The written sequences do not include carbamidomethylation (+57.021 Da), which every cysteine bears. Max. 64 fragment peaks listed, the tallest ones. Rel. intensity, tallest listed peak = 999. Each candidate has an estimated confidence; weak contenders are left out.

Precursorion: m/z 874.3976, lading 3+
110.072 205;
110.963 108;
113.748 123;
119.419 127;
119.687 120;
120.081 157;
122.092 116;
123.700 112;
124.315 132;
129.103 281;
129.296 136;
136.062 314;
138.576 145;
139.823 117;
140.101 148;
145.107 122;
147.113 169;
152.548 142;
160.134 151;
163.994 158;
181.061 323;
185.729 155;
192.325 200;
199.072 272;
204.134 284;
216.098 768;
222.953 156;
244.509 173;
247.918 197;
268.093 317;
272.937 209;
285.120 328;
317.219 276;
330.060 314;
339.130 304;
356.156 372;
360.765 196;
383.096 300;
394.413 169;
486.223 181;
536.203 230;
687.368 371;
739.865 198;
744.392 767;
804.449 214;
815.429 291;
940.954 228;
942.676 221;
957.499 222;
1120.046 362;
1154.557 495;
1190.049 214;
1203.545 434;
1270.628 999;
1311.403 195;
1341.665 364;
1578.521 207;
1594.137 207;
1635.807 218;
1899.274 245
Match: SQS[+79.9663]ASSIDVSTHAPSEAAAGPGSELGK (70%); or SQSASS[+79.9663]IDVSTHAPSEAAAGPGSELGK (15%); or SQSAS[+79.9663]SIDVSTHAPSEAAAGPGSELGK (10%)
These differ only in where the modification sits.
Protein match: Phosphatidylinositide phosphatase SAC2 (Inpp5f, Q8CDA1)
Residues: 906-932
Protein's organism: Mus musculus
Ion assignments under the best match: 1270.628 = y14, 216.098 = b2, 744.392 = y8, 1154.557 = y25-98^2, 1203.545 = y25^2, 356.156 = b4-98, 687.368 = y7, 1341.665 = y15, 1120.046 = y24^2, 285.120 = b3-98, 383.096 = b3, 815.429 = y9, 204.134 = y2, 129.103 = y1-18, 317.219 = y3, 199.072 = b2-17, 940.954 = y20^2, 957.499 = y11, 110.072 = imm H, 739.865 = y16^2, 147.113 = y1

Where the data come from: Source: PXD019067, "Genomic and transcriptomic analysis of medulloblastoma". Sample: Mus musculus. The sample: material: cerebellar neural progenitor cells (primary culture); extract: phosphopeptides. The proteins were cleaved with trypsin. Measured on LTQ Orbitrap Elite.